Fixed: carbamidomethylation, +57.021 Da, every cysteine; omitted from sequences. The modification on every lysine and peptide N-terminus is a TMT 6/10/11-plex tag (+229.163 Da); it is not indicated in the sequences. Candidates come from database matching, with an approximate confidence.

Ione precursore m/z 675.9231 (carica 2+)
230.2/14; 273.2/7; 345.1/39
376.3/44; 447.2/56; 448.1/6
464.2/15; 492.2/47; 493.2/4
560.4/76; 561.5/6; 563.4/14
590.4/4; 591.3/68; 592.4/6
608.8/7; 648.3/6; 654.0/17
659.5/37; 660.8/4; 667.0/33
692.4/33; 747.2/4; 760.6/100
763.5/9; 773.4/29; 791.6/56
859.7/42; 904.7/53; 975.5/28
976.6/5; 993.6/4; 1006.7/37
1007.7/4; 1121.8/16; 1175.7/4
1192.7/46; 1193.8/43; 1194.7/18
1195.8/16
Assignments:
376.3	y1+
447.2	y2+
560.4	y3+
659.5	y4+
760.6	y5+
859.7	y6+
1006.7	y7+
345.1	b1+
492.2	b2+
591.3	b3+
692.4	b4+
791.6	b5+
975.5	b7+
773.4	b5-H2O+
464.2	a2+
563.4	a3+
763.5	a5+
667.0	p-H2O++
448.1	y2+ isotope
493.2	b2+ isotope
561.5	y3+ isotope
592.4	b3+ isotope
976.6	b7+ isotope
1007.7	y7+ isotope
Candidates: {"DFVTVLAK": 0.99}
Mass error: -0.6 ppm
Bonds covered: 7 of 7
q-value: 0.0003
Source protein: Sulfhydryl oxidase 2 (QSOX2, Q6ZRP7)
Order not shown by the fragments: none

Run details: Taxon: Homo sapiens. Conditions of this sample: material: cell line lysate. The digest was prepared with trypsin. Instrument: Orbitrap Fusion, CID. Expect fragment mass errors of up to 0.5 m/z.